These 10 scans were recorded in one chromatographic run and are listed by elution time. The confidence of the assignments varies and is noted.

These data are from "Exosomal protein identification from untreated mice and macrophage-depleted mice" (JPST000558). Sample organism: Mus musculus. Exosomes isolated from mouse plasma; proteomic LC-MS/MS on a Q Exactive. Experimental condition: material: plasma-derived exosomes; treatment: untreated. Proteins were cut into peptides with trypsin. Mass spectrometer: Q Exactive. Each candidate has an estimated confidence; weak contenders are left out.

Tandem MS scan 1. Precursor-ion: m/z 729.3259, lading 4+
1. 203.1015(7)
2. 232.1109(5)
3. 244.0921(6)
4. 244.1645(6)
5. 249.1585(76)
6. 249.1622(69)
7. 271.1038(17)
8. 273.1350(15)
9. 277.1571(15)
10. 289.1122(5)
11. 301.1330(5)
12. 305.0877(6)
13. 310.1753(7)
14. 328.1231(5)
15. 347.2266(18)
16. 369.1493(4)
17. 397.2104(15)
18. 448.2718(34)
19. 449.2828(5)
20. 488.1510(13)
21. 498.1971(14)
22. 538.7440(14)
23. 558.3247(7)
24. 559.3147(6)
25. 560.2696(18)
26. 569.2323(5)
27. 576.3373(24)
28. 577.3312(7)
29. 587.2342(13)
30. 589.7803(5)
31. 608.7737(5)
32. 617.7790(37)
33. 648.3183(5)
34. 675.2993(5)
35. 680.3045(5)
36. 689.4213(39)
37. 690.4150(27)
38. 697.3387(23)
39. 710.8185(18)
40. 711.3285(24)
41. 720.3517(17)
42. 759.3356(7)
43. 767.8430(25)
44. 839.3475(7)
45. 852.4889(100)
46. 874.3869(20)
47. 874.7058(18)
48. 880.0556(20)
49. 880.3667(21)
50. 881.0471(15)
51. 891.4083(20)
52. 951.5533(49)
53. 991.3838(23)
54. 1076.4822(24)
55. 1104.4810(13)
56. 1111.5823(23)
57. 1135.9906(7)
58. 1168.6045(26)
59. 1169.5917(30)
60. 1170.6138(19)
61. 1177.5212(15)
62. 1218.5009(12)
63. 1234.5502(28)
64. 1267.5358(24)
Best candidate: YLSGSHESYADGINWGTGQGHHYSYK (prob. 0.90)
Share of listed intensity explained: 36%
What each peak is: {"y(2)+": 310.1753, "y(3)+": 397.2104, "y(4)+": 560.2696, "y(5)+": 697.3387, "y(7)+": 891.4083, "y(9)+": 1076.4822, "y(9)++": 538.7440, "y(10)+": 1177.5212, "y(11)+": 1234.5502, "y(11)++": 617.7790, "y(12)++": 710.8185, "y(13)++": 767.8430, "y(24)+++": 880.0556, "b(2)+": 277.1571, "b(12)+": 1267.5358, "y(5)-NH3+": 680.3045, "y(7)-NH3+": 874.3869, "y(11)-H2O++": 608.7737, "y(13)-NH3++": 759.3356, "a(2)+": 249.1585, "internal ADG": 244.0921, "internal SGSH": 369.1493}

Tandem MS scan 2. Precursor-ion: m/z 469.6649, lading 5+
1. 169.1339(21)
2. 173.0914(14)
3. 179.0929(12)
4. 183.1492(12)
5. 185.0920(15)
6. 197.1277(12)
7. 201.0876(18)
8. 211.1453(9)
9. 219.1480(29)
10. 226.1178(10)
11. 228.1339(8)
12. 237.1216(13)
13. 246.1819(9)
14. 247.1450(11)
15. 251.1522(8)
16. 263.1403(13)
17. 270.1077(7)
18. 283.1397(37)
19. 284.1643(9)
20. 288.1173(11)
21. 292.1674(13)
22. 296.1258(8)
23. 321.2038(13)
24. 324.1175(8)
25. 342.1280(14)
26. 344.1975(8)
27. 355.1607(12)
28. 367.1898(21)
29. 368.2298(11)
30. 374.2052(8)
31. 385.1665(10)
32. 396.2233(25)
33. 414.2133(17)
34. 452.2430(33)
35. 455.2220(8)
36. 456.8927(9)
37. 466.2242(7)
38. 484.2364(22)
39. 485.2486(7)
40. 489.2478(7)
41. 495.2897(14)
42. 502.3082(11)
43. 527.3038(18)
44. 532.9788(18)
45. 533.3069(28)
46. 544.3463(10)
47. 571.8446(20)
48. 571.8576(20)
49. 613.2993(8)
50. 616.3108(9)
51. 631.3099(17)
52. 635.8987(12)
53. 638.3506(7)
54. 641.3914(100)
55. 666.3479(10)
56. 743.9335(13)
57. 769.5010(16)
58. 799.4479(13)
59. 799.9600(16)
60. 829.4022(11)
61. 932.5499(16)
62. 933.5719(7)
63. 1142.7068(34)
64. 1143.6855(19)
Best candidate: AESPVFVQTDKPIYKPGQIVK (prob. 0.99)
Share of listed intensity explained: 47%
What each peak is: {"y(2)+": 246.1819, "y(5)+": 544.3463, "y(6)+": 641.3914, "y(6)++": 321.2038, "y(7)+": 769.5010, "y(8)+": 932.5499, "y(10)+": 1142.7068, "y(10)++": 571.8446, "y(11)++": 635.8987, "y(13)++": 743.9335, "b(2)+": 201.0876, "b(3)+": 288.1173, "b(4)+": 385.1665, "b(5)+": 484.2364, "b(6)+": 631.3099, "y(14)-NH3++": 799.4479, "b(3)-H2O+": 270.1077, "b(5)-H2O+": 466.2242, "b(6)-H2O+": 613.2993, "a(2)+": 173.0914, "internal PGQ": 283.1397, "internal PVF": 344.1975, "internal PIY": 374.2052, "internal PGQI": 396.2233, "internal PGQIV": 495.2897}

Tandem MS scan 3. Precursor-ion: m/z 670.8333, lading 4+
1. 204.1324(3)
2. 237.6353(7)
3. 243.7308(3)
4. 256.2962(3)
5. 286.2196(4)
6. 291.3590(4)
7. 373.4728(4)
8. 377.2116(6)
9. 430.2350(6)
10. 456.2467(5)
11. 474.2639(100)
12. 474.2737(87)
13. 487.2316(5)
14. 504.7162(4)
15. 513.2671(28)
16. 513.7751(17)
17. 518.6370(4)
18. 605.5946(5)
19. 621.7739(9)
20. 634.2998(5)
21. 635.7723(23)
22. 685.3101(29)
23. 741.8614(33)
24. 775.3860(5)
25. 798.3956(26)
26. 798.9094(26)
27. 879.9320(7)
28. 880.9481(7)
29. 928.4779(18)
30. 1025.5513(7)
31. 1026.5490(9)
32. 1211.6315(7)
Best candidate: YVSHFETDGPHVLLYFDSVPTTR (prob. 0.90)
Share of listed intensity explained: 49%
What each peak is: {"y(3)+": 377.2116, "y(4)+": 474.2639, "y(4)++": 237.6353, "y(7)+": 775.3860, "b(4)+": 487.2316, "b(5)+": 634.2998, "b(11)++": 635.7723, "b(12)++": 685.3101, "b(13)++": 741.8614, "b(14)++": 798.3956, "b(15)++": 879.9320}

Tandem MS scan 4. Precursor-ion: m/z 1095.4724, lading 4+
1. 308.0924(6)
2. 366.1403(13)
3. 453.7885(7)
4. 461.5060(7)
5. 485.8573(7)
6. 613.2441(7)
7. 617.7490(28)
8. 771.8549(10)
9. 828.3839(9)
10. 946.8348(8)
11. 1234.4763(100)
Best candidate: KC[+57.0215]DPVEVELEDQVVTATQSNIC[+57.0215]NEDDGVPETC[+57.0215]YMYDR (prob. 0.60) or none of these (prob. 0.40)
What each peak is: {"y(9)+": 1234.4763, "y(9)++": 617.7490, "b(7)+": 828.3839}

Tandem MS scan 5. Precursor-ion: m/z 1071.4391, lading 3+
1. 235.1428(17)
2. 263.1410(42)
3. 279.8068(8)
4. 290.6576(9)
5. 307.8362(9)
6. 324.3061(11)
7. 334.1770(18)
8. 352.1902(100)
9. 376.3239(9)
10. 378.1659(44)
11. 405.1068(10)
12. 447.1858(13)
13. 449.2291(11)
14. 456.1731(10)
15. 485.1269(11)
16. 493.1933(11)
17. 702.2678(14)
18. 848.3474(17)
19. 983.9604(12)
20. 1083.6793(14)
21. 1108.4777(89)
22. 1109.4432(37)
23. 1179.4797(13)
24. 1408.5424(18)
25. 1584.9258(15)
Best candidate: no reliable match

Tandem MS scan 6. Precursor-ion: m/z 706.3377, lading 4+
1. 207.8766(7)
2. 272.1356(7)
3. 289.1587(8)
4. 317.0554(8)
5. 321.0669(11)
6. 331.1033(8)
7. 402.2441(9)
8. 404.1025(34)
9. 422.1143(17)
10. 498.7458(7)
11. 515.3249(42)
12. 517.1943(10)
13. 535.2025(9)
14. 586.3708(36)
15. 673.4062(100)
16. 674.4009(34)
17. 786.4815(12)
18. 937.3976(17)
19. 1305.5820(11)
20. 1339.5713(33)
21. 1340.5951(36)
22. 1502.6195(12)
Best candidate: C[+57.0215]C[+57.0215]TLPEDQRLPC[+57.0215]VEDYLSAILNR (prob. 0.90)
Share of listed intensity explained: 67%; Source protein: Albumin (Alb, P07724); Taxon: Mus musculus
What each peak is: {"y(2)+": 289.1587, "y(3)+": 402.2441, "y(4)+": 515.3249, "y(5)+": 586.3708, "y(6)+": 673.4062, "y(7)+": 786.4815, "b(2)+": 321.0669, "b(3)+": 422.1143, "b(4)+": 535.2025, "b(15)++": 937.3976, "y(2)-NH3+": 272.1356, "b(3)-H2O+": 404.1025, "b(4)-H2O+": 517.1943}

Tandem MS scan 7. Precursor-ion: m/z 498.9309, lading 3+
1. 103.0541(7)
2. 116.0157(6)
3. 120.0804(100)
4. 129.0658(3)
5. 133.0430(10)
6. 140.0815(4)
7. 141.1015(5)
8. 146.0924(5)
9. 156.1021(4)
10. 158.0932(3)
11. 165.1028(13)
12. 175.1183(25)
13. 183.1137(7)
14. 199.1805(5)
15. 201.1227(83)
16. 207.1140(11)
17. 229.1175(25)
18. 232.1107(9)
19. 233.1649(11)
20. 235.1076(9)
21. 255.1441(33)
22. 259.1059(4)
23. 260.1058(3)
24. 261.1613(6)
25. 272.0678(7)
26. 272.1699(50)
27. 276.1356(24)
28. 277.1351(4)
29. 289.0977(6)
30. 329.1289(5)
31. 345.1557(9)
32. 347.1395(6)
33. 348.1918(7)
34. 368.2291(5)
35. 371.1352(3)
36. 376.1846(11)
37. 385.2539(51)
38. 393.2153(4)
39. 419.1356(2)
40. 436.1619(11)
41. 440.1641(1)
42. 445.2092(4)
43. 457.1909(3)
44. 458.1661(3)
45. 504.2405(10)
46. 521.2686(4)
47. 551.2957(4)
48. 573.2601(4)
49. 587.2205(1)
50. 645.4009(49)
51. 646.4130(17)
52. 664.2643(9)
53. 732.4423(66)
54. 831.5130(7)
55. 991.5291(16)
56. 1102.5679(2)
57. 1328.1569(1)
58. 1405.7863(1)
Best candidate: DLFQC[+57.0215]VSFIIPR (prob. 0.99)
Share of listed intensity explained: 76%
What each peak is: {"y(1)+": 175.1183, "y(2)+": 272.1699, "y(3)+": 385.2539, "y(5)+": 645.4009, "y(6)+": 732.4423, "y(7)+": 831.5130, "y(8)+": 991.5291, "b(2)+": 229.1175, "b(3)+": 376.1846, "b(4)+": 504.2405, "b(5)+": 664.2643, "y(1)-NH3+": 158.0932, "y(2)-NH3+": 255.1441, "y(3)-NH3+": 368.2291, "y(9)-NH3+": 1102.5679, "y(9)-H2O++": 551.2957, "a(2)+": 201.1227, "a(3)+": 348.1918, "internal C[+57.0215]V-CO": 232.1107, "internal SF": 235.1076, "internal C[+57.0215]V": 260.1058, "internal C[+57.0215]VS-H2O": 329.1289, "internal C[+57.0215]VS": 347.1395, "internal FQC[+57.0215]": 436.1619, "imm F": 120.0804, "imm C(cam)": 133.0430}

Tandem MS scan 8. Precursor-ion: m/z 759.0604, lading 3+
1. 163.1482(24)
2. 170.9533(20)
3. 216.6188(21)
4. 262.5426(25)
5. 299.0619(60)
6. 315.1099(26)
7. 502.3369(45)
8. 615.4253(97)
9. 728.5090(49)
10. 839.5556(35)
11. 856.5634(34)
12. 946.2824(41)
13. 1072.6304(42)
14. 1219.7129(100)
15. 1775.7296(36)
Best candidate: SSAAM[+15.9949]STYAGIFTDQLLTLLR (prob. 0.90)
Share of listed intensity explained: 61%; Source protein: Apolipoprotein C-II (Apoc2, Q05020); Taxon: Mus musculus
What each peak is: {"y(4)+": 502.3369, "y(5)+": 615.4253, "y(6)+": 728.5090, "y(7)+": 856.5634, "y(9)+": 1072.6304, "y(10)+": 1219.7129, "y(7)-NH3+": 839.5556}

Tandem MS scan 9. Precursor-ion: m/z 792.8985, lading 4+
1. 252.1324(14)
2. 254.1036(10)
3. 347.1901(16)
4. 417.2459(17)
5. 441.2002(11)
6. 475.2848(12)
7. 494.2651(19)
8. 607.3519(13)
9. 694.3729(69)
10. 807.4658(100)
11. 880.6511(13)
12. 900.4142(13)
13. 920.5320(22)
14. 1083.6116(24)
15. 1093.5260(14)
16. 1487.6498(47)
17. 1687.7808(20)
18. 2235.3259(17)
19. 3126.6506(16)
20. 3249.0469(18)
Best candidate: TVSGNTVEYELHDLEPATEYILSIFAEK (prob. 0.90)
Share of listed intensity explained: 58%; Source protein: Tenascin (Tnc, Q80YX1); Taxon: Mus musculus
What each peak is: {"y(3)+": 347.1901, "y(4)+": 494.2651, "y(5)+": 607.3519, "y(6)+": 694.3729, "y(7)+": 807.4658, "y(8)+": 920.5320, "y(9)+": 1083.6116, "b(15)+": 1687.7808}

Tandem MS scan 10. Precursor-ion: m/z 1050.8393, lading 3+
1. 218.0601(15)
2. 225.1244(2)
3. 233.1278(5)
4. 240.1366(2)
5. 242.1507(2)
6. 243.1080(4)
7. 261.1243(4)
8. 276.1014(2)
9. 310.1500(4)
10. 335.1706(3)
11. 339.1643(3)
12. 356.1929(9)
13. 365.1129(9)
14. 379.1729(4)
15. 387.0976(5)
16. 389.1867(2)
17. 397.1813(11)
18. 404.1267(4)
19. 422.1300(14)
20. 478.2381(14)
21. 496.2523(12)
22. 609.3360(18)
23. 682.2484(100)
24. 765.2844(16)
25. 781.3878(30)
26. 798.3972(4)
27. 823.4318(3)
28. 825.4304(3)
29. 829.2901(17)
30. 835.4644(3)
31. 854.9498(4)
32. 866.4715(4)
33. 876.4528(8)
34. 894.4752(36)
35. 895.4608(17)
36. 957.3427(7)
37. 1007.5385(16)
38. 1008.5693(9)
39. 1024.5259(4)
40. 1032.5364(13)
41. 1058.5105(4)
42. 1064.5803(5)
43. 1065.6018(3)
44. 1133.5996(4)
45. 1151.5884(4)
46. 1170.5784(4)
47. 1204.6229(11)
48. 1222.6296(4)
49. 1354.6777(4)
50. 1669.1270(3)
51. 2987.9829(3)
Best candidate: unknown